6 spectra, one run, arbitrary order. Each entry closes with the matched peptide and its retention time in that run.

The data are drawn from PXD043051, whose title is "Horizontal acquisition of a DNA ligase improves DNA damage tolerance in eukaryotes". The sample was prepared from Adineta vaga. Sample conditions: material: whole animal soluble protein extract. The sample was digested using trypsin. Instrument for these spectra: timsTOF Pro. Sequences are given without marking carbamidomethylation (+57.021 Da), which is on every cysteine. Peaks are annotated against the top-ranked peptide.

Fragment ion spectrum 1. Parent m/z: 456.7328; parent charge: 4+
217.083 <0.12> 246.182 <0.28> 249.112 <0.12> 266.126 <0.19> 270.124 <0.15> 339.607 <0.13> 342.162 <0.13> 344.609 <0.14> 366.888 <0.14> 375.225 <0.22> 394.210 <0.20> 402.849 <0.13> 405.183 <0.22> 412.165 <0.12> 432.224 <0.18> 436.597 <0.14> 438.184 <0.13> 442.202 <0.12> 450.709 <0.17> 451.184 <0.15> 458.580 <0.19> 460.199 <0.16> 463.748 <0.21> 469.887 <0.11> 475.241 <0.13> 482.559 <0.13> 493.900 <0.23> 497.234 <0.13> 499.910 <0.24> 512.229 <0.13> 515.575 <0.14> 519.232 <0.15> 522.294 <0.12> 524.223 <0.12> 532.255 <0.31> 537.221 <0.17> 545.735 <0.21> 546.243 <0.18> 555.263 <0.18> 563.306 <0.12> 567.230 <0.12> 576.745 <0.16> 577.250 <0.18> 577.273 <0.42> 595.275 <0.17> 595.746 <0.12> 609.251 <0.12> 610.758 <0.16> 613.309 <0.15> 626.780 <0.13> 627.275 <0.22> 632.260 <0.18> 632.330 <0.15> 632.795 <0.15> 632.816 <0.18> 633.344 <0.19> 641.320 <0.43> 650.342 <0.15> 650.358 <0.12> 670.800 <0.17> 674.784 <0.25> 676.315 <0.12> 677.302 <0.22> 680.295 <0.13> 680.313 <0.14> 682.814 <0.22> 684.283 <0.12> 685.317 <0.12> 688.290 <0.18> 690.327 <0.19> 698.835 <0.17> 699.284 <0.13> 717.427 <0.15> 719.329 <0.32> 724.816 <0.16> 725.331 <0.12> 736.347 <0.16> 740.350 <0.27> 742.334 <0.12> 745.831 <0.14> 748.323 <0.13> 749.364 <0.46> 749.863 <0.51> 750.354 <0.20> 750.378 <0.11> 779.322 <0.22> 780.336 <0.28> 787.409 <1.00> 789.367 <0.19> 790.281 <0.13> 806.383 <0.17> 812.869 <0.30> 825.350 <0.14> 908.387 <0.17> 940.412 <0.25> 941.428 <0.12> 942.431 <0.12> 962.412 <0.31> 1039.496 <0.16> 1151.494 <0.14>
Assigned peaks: {"246.182": "y2", "375.225": "y3", "522.294": "y4", "650.358": "y5", "787.409": "y6", "394.210": "y6^2+", "1039.496": "y8", "577.273": "y9^2+", "641.320": "y10^2+", "698.835": "y11^2+", "749.364": "y12^2+", "499.910": "y12^3+", "806.383": "y13^2+", "632.816": "y10-17^2+", "690.327": "y11-17^2+", "740.350": "y12-18^2+", "749.863": "y12^2+ iso1"}
Candidate sequences:
* LVNTDKNDHHQFEVK, 99%
Eluted at 12.5 min

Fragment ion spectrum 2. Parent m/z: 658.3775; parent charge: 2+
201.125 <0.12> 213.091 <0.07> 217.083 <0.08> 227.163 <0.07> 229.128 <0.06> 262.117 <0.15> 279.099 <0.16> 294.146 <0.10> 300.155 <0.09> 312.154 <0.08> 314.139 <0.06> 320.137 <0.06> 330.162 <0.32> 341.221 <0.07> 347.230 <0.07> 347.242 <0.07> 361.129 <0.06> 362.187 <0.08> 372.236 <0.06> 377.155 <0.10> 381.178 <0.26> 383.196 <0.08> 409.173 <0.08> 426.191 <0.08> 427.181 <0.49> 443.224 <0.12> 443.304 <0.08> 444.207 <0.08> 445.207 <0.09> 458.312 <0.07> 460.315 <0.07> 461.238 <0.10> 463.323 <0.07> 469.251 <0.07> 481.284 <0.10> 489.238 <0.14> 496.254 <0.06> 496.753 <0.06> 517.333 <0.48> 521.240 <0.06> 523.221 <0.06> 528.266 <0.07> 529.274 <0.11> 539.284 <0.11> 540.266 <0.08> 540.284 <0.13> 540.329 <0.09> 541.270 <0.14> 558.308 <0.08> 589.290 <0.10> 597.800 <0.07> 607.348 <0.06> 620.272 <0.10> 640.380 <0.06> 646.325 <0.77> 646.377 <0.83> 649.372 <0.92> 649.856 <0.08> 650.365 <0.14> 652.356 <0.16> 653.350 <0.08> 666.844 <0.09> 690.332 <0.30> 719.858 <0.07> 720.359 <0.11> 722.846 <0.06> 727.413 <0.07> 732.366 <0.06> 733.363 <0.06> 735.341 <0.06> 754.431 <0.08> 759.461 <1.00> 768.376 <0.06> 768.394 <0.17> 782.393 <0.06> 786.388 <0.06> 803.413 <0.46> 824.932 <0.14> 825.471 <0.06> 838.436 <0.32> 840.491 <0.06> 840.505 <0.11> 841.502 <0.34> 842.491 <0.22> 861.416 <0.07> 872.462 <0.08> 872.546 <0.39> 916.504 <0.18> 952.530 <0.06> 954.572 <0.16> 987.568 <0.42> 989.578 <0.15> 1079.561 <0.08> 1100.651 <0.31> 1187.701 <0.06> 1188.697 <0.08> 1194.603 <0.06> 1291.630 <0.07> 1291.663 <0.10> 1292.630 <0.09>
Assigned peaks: {"347.230": "y3", "460.315": "y4", "517.333": "y5", "646.377": "y6", "759.461": "y7", "872.546": "y8", "987.568": "y9", "1100.651": "y10", "1187.701": "y11", "444.207": "b4", "312.154": "b3-17", "426.191": "b4-18", "427.181": "b4-17", "539.284": "b5-18", "540.266": "b5-17", "652.356": "b6-18", "653.350": "b6-17", "782.393": "b7-17", "838.436": "b8-18", "649.372": "precursor-18^2+", "649.856": "precursor-17^2+", "201.125": "internal SL", "300.155": "internal LEG", "1188.697": "y11 iso1"}
Candidate sequences:
* QSLDLLEGLISK, 99%
Eluted at 81.5 min

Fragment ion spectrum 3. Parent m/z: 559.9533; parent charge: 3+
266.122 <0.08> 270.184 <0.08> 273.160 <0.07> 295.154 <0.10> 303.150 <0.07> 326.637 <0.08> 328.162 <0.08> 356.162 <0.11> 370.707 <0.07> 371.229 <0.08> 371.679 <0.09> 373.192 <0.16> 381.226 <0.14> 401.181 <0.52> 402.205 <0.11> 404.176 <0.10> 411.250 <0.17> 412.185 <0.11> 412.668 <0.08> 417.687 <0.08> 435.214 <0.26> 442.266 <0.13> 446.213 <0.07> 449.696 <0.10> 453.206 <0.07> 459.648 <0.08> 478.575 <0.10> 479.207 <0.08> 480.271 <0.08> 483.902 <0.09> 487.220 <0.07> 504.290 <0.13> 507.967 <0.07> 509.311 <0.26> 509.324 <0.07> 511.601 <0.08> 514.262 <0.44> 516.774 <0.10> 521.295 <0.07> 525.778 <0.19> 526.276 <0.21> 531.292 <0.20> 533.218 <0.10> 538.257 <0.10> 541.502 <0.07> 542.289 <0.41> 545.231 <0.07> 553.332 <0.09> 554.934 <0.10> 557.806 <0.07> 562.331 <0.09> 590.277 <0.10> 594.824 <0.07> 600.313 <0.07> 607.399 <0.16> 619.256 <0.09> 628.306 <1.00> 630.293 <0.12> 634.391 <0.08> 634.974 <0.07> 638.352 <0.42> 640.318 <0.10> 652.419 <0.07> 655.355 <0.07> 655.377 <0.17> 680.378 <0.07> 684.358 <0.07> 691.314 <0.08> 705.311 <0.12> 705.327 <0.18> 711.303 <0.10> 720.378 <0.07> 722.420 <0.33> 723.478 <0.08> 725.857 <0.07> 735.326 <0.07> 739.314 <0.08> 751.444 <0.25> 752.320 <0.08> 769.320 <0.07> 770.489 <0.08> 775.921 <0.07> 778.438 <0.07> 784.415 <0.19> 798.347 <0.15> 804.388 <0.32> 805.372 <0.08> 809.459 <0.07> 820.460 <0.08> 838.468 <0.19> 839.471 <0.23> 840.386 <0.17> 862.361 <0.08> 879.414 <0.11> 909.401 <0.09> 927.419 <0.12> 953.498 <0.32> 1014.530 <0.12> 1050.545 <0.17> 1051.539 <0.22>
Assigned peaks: {"509.311": "y4", "638.352": "y5", "751.444": "y6", "838.468": "y7", "953.498": "y8", "1050.545": "y9", "525.778": "y9^2+", "401.181": "b3", "514.262": "b4", "628.306": "b5", "840.386": "b7", "927.419": "b8", "820.460": "y7-18", "516.774": "y9-18^2+", "412.185": "b7-17^2+", "909.401": "b8-18", "600.313": "a5", "526.276": "y9^2+ iso1"}
Candidate sequences:
* RDEINPDSLEFSKK, 99%
Eluted at 32.1 min

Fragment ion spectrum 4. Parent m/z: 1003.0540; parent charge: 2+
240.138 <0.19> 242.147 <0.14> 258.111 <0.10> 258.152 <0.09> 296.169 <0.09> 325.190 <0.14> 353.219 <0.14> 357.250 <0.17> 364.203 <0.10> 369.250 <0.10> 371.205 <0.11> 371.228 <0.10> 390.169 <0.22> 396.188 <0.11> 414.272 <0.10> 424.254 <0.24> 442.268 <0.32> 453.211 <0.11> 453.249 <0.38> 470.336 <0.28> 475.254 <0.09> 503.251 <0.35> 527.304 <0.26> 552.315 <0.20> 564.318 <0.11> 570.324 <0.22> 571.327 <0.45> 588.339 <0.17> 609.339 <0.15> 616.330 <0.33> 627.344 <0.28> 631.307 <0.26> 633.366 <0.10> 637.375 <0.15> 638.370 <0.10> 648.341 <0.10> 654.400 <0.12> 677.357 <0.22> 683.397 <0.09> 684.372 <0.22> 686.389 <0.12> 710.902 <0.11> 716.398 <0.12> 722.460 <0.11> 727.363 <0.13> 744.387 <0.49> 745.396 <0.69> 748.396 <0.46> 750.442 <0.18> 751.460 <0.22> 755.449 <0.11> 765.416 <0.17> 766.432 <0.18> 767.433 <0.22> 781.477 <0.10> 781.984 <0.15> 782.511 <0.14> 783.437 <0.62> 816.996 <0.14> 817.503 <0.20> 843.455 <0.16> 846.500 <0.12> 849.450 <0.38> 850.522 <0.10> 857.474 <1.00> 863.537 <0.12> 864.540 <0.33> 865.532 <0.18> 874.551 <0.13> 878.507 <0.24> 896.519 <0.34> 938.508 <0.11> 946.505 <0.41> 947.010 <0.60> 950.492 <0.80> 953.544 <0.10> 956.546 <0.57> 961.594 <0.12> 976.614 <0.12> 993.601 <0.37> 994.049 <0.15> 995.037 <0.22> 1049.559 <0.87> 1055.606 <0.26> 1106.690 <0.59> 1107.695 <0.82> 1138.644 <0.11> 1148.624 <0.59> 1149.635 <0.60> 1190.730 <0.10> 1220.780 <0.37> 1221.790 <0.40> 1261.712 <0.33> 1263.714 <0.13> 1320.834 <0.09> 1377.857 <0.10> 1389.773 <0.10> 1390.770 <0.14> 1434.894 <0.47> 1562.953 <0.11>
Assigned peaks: {"677.357": "y6", "748.396": "y7", "849.450": "y8", "950.492": "y9", "1049.559": "y10", "1148.624": "y11", "1261.712": "y12", "1389.773": "y13", "946.505": "y17^2+", "503.251": "b4", "616.330": "b5", "744.387": "b6", "857.474": "b7", "956.546": "b8", "1055.606": "b9", "258.152": "y2-18", "686.389": "y13-18^2+", "727.363": "b6-17", "1138.644": "b10-18", "475.254": "a4", "588.339": "a5", "716.398": "a6", "994.049": "precursor-18^2+", "390.169": "internal PEY", "631.307": "internal PEYLQ", "947.010": "y17^2+ iso1", "1149.635": "y11 iso1", "1390.770": "y13 iso1"}
Candidate sequences:
* IPEYLQIVVTTANSLSTR, 99%
Eluted at 93.0 min

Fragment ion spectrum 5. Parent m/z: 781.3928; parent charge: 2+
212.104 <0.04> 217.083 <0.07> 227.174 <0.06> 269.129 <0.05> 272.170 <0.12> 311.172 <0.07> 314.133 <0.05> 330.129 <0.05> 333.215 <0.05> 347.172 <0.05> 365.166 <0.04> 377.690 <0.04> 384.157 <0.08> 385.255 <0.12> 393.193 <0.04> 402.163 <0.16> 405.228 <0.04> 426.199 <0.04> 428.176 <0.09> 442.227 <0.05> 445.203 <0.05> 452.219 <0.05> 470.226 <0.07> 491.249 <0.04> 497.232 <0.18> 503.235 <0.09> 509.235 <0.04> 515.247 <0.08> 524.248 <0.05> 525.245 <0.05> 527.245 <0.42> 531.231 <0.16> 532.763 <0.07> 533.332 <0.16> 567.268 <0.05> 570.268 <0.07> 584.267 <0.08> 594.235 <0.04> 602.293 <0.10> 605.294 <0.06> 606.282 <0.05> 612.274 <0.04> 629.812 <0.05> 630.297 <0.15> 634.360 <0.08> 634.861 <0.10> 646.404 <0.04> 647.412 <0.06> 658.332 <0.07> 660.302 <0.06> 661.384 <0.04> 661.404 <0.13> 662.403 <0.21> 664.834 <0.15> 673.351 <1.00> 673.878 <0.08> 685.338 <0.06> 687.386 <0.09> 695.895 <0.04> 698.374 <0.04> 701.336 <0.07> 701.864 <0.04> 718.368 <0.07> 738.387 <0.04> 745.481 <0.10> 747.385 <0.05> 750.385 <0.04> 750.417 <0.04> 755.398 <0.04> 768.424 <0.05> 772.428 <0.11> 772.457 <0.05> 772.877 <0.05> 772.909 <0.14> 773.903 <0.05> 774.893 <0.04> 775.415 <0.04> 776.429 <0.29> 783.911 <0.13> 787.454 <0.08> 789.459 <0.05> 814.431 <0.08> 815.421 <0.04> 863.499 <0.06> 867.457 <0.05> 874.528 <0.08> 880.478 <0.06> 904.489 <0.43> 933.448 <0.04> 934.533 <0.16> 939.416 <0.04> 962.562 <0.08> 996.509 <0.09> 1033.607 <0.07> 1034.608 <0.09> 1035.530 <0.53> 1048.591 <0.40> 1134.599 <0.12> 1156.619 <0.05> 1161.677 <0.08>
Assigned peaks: {"272.170": "y2", "385.255": "y3", "661.404": "y5", "776.429": "y6", "904.489": "y7", "1035.530": "y8", "1134.599": "y9", "673.351": "y11^2+", "217.083": "b2", "314.133": "b3", "428.176": "b4", "527.245": "b5", "664.834": "y11-17^2+", "509.235": "b5-18", "772.877": "precursor-17^2+", "311.172": "internal PNV", "426.199": "internal DPNV", "570.268": "internal PNVMQ"}
Candidate sequences:
* TDPNVMQDYLLPR, 99%
Eluted at 67.6 min

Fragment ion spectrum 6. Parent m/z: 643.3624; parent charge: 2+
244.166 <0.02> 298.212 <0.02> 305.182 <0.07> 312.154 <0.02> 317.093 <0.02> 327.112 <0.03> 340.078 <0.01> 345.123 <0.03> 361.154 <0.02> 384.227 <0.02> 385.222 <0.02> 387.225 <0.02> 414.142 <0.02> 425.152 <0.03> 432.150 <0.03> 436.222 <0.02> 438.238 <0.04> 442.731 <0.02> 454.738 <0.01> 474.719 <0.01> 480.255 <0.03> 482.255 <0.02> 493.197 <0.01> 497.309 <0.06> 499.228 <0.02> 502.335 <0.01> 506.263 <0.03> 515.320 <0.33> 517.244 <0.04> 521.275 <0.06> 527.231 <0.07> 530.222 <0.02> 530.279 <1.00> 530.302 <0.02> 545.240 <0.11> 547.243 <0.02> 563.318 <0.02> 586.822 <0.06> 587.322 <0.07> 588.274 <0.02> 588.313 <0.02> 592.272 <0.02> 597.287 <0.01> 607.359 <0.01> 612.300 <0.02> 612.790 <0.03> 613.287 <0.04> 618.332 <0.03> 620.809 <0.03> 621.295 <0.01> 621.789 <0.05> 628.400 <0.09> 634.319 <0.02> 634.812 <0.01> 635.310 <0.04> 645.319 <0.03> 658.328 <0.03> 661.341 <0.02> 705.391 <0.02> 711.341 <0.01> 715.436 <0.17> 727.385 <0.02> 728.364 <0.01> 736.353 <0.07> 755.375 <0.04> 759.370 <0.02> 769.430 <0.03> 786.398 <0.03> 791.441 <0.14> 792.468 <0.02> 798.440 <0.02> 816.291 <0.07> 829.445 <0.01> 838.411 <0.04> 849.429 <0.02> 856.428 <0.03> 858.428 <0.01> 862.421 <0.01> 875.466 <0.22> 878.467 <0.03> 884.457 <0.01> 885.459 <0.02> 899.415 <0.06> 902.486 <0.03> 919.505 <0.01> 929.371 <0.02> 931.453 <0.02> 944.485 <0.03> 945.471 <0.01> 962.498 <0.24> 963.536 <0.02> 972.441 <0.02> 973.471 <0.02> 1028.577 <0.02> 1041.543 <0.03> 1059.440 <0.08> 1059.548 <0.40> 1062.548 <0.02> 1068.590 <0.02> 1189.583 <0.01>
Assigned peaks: {"305.182": "y3", "515.320": "y5", "628.400": "y6", "715.436": "y7", "875.466": "y8", "438.238": "y8^2+", "962.498": "y9", "1059.548": "y10", "530.279": "y10^2+", "586.822": "y11^2+", "658.328": "b6", "497.309": "y5-18", "944.485": "y9-18", "945.471": "y9-17", "1041.543": "y10-18", "521.275": "y10-18^2+", "963.536": "b9-18", "327.112": "internal PSC-18", "345.123": "internal PSC", "361.154": "internal CSL", "545.240": "internal PSCSL", "587.322": "y11^2+ iso1"}
Candidate sequences:
* ILPSCSLPLTGK, 99%
Eluted at 50.1 min